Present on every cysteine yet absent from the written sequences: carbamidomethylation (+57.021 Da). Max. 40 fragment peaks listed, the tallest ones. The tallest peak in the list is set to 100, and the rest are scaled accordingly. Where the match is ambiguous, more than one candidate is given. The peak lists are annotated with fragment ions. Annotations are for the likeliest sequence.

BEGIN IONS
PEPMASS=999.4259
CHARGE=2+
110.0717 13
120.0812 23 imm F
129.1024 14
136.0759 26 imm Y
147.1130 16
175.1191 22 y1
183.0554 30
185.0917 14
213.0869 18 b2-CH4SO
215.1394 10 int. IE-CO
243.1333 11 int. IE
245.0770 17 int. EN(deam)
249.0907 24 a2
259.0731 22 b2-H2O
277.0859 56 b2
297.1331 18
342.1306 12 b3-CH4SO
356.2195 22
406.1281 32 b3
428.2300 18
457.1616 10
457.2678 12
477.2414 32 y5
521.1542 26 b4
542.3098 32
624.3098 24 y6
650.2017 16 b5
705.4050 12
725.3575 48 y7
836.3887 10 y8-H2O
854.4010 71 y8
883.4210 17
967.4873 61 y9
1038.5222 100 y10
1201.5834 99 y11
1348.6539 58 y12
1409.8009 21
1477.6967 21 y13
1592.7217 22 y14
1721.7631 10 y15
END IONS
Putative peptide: M(ox)EEN(deam)EFYAIETFGSTGR (confidence 99%)
Modifications: oxidation on M1 and deamidation on N4
Elemental formula: C86H124N20O33S
Calculated mass: 1996.8360 Da
Mass error: +0.6 ppm
Matched intensity: 78%
Observed mass: 1996.837 Da
Order not shown by the fragments: M1-E2, G13-G16

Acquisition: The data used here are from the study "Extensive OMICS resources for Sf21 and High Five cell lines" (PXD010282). Species listed for the study: Spodoptera frugiperda and Trichoplusia ni. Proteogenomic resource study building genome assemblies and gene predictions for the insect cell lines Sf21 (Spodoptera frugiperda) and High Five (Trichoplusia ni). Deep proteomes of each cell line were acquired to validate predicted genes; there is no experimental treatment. Sample details: strain: Sf21; material: cells; extract: tryptic peptides, high pH reversed-phase prefractionated; method: MaxQuant Andromeda peak list, HCD FTMS. Protease used: trypsin. Note that fragments of known charge are reported as if singly charged.